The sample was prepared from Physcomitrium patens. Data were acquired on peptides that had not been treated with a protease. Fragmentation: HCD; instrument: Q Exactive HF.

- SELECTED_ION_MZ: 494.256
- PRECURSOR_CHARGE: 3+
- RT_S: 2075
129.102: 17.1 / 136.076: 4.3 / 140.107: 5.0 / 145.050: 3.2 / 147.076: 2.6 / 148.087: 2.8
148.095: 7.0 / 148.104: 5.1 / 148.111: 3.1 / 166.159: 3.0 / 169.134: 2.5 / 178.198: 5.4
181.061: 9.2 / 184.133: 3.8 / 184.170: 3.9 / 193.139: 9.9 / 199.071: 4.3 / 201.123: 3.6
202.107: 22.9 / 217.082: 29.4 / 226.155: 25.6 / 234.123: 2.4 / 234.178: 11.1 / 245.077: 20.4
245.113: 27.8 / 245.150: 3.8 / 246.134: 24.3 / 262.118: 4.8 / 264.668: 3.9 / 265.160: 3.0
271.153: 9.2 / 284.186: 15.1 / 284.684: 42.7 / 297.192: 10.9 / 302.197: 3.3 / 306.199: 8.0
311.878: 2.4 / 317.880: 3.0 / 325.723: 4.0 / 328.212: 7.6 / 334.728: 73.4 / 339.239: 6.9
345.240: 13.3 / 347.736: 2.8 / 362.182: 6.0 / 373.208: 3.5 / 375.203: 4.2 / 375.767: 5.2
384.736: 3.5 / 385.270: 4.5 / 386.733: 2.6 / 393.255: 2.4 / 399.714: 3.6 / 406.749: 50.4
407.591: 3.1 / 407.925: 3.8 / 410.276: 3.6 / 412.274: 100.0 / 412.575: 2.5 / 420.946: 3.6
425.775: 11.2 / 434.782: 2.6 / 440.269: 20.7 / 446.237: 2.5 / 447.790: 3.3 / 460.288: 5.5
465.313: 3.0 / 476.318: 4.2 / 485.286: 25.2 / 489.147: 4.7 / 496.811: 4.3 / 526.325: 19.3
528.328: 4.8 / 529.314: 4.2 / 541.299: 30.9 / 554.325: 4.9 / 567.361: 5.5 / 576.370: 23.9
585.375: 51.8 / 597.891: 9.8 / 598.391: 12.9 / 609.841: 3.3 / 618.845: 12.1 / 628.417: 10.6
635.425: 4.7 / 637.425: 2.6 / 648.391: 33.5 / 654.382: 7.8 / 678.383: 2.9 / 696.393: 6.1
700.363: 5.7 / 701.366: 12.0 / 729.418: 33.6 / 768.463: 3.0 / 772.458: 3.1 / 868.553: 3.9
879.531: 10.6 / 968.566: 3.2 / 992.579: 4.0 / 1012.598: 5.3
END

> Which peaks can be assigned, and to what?
245.113 [y2 +PE]; 373.208 [y3 +K]; 541.299 [y5 +PA]; 271.153 [y5^2]; 654.382 [y6 +L]; 879.531 [y8 +PK]; 440.269 [y8^2]; 496.811 [y9^2 +I]; 554.325 [y10^2 +D]; 618.845 [y11^2 +E]; 245.077 [b2 +DE]; 489.147 [b4 +ED]; 609.841 [y11-18^2]; 217.082 [a2]

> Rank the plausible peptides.
DEEDIPKLPAKPE [0.99]

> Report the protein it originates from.
Protein kinase domain-containing protein (LOC112289318, A0A2K1L7Q7), residues 374 to 386.